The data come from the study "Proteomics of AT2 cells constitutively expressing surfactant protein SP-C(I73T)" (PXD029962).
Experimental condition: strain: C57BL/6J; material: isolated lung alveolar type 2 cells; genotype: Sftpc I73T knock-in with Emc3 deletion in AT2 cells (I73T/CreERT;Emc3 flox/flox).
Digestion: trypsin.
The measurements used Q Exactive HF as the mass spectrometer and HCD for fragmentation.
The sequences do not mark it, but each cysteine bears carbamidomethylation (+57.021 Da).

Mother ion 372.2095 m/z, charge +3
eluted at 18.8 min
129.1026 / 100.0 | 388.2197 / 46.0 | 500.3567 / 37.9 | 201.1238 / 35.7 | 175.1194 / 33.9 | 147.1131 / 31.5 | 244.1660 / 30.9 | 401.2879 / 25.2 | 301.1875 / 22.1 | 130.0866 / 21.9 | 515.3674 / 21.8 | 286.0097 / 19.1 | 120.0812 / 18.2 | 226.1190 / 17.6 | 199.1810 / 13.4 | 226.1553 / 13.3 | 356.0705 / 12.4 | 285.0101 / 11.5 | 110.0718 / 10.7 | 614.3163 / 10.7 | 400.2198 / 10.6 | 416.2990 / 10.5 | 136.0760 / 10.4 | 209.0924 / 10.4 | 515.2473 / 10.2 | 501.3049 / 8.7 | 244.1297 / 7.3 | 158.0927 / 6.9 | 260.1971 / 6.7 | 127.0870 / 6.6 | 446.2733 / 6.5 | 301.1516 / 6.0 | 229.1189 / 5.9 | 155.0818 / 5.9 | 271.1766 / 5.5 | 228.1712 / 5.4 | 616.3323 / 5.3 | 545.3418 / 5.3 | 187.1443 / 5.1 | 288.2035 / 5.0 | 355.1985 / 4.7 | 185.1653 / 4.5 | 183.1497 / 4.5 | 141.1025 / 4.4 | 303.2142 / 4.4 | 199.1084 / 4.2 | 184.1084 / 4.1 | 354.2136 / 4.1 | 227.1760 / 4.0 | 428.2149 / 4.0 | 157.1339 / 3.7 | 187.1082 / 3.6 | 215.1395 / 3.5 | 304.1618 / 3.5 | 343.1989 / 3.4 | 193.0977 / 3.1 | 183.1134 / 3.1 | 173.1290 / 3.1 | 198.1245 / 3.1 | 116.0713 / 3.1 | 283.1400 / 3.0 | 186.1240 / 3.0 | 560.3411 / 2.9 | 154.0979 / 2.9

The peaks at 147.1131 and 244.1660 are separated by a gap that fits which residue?
Subtraction gives 97.0529, which matches the residue mass of proline (P) (97.0528).

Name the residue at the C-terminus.
Residue: lysine (K).

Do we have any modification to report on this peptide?
No, none to report.

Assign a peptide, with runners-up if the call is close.
VKGDVDISGPK
Match confidence: 99%

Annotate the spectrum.
129.10 (y1-18); 130.09 (y1-17); 147.11 (y1); 226.16 (y2-18); 228.17 (b2); 244.17 (y2); 301.15 (int(KGD)); 301.19 (y3); 355.20 (b7-18(2+)); 388.22 (y4); 400.22 (b4); 501.30 (y5); 614.32 (b6); 616.33 (y6)

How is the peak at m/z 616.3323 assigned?
m/z 616.3323 is assigned as y6, that is, the last 6 residues (DISGPK), charge 1+.

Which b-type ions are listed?
b2, b4 and b6.

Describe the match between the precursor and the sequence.
The calculated m/z equals 372.2083; accordingly, the error equals +3.3 ppm.